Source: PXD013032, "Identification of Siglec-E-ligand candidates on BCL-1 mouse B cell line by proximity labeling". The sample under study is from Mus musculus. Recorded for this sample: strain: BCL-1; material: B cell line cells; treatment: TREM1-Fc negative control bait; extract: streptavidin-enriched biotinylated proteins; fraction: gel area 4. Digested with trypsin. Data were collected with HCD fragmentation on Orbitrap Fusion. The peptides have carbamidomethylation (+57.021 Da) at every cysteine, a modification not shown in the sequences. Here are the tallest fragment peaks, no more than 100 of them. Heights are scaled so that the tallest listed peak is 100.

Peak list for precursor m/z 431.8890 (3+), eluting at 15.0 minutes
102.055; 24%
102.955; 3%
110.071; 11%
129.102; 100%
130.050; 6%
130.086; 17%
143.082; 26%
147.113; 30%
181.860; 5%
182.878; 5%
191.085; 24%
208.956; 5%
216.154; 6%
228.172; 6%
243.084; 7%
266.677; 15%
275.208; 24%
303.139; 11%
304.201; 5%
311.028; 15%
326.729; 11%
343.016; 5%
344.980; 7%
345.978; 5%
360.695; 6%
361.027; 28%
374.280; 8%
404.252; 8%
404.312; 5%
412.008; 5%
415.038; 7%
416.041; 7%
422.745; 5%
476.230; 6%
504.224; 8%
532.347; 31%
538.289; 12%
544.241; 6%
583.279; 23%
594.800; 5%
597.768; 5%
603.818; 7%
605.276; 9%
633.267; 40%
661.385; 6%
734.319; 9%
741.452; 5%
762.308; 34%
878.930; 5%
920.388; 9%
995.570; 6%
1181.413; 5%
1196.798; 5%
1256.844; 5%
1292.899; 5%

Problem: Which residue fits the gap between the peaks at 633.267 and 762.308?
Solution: The gap equals 129.041 and corresponds to glutamate (E), which has a residue mass of 129.043.

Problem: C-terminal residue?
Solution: It is lysine (K).

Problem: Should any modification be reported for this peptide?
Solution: No.

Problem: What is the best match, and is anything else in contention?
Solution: SMREEETGVKK
Confidence: confident

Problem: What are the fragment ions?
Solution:
m/z 102.055: E immonium
m/z 129.102: y1-H2O
m/z 130.086: y1-NH3
m/z 147.113: y1
m/z 191.085: a2
m/z 216.154: y4^2
m/z 266.677: y5^2
m/z 275.208: y2
m/z 374.280: y3
m/z 476.230: a4
m/z 504.224: b4
m/z 532.347: y5
m/z 538.289: y9^2
m/z 544.241: REEE internal
m/z 594.800: y10-H2O^2
m/z 603.818: y10^2
m/z 605.276: a5
m/z 633.267: b5
m/z 661.385: y6
m/z 734.319: a6
m/z 762.308: b6
m/z 920.388: b8